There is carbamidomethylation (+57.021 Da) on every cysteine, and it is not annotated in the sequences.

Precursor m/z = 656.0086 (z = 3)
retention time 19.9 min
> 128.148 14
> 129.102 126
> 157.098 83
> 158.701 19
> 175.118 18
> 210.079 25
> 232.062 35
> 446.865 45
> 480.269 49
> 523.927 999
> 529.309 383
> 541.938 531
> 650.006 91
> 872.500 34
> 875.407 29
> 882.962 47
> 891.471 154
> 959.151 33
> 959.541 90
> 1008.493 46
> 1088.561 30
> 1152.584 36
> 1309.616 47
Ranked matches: {"SPPRPNTQESGSAKPVSAR": 0.90}
Mods: none
Elemental formula: C81H136N28O29
Theoretical neutral mass: 1965.0028 Da
Precursor mass error: +0.6 ppm
Matched intensity: 35%
Backbone bonds with an ion: 7 of 18
Protein match: Uncharacterized protein C4orf17 (C4orf17, Q53FE4)
Protein positions: 321-339
Species: Homo sapiens
Precursor neutral mass: 1965.004 Da
Order taken from the database: S1-P2, P3-Q8, G11-A13, P15-A18
Identified fragments:
a2 157.098
y1 175.118
y10²⁺ 480.269
y5 529.309
precursor-H2O³⁺ 650.006
y9 872.500
y17-NH3²⁺ 882.962
y17²⁺ 891.471
y10 959.541
y11 1088.561
b13 1309.616

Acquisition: The material is from Homo sapiens. Method used for fragmentation: HCD.